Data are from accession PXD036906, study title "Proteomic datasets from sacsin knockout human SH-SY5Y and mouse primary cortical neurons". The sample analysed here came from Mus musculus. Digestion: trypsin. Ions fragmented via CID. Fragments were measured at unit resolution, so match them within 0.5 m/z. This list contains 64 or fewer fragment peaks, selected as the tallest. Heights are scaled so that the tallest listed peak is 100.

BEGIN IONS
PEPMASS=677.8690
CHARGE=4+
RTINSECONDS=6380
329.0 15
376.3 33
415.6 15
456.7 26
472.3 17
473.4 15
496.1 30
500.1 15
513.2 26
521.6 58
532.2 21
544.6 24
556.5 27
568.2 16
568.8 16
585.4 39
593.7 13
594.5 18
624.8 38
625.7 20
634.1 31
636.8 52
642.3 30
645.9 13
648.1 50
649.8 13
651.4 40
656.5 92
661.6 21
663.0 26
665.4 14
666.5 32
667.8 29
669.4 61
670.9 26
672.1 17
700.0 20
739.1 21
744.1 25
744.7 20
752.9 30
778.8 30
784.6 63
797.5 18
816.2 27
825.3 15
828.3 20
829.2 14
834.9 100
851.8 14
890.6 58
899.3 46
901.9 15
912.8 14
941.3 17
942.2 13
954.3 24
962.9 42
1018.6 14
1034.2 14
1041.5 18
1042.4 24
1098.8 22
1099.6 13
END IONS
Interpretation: (tmt)-LELAQQEYQQLHAVWEHK(tmt) [secure, 99%]
Share of listed intensity explained: 32%
Backbone bonds with an ion: 11 of 17
Species: Mus musculus
Measured neutral mass: 2707.447 Da
Order taken from the database: L1-E2, Q9-V14
Identified fragments: 376.3 y1; 472.3 b2; 585.4 b3; 656.5 b4; 752.9 y10++; 778.8 b17+++ or b11-H2O++; 784.6 b5; 834.9 y11++; 899.3 y12++; 941.3 b14++; 962.9 y13++; 1034.2 b15++; 1041.5 b7; 1098.8 b16++